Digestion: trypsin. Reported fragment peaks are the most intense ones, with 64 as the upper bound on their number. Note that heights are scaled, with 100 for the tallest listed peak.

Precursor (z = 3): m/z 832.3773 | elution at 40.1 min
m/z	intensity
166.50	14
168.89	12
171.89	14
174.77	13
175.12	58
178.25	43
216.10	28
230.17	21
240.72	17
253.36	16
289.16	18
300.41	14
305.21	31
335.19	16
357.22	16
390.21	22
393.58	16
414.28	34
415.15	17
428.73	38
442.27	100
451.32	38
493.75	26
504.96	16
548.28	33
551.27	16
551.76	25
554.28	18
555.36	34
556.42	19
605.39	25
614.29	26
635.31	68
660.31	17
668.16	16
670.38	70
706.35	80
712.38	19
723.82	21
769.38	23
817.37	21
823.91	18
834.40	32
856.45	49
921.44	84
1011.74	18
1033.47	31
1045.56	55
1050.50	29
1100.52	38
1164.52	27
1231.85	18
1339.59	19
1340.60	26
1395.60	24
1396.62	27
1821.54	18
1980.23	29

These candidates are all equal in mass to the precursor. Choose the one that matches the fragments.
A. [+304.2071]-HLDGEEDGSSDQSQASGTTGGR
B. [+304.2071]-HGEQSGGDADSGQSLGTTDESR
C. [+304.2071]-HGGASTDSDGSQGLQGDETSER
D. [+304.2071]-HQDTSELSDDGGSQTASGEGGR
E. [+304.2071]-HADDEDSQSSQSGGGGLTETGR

It's A: [+304.2071]-HLDGEEDGSSDQSQASGTTGGR. The matched b and y ions number 17 for A, 2 for B, 2 for C, 4 for D and 2 for E.

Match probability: 99%
Fragment ions: {"175.12": "y1", "216.10": "int QS", "289.16": "y3", "305.21": "tag ion", "390.21": "y4", "414.28": "a1", "428.73": "b5++", "442.27": "b1", "548.28": "y6", "555.36": "b2", "635.31": "y7", "670.38": "b3", "706.35": "y8", "723.82": "b11++", "817.37": "y9-NH3", "834.40": "y9", "856.45": "b5", "921.44": "y10", "1100.52": "b7", "1164.52": "y12", "1395.60": "y15", "1396.62": "y15 13C"}